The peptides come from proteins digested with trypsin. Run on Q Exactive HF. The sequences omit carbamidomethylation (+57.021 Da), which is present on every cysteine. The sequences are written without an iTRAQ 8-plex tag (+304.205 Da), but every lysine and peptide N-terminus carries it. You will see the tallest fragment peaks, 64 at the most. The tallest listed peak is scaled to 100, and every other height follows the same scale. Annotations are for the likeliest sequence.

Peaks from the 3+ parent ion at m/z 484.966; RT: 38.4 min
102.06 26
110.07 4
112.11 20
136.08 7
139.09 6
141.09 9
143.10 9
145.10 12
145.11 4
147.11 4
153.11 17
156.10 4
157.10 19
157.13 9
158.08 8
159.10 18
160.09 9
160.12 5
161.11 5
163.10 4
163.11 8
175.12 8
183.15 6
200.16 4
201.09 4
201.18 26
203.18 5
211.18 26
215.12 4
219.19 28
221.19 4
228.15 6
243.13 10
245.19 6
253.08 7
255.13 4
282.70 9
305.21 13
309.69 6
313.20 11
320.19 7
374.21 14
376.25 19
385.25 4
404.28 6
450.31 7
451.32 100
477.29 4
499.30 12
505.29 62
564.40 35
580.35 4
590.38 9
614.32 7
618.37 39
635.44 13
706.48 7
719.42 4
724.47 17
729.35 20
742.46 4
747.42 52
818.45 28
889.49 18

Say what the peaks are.
102.06 = imm E; 201.09 = int. EA; 243.13 = int. EL; 282.70 = y2²⁺; 305.21 = whole tag; 376.25 = b1; 451.32 = y1; 477.29 = a2; 505.29 = b2; 564.40 = y2; 590.38 = a3; 618.37 = b3; 635.44 = y3; 706.48 = y4; 719.42 = a4; 747.42 = b4; 818.45 = b5; 889.49 = b6

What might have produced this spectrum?
AELEAALK, confident, 99%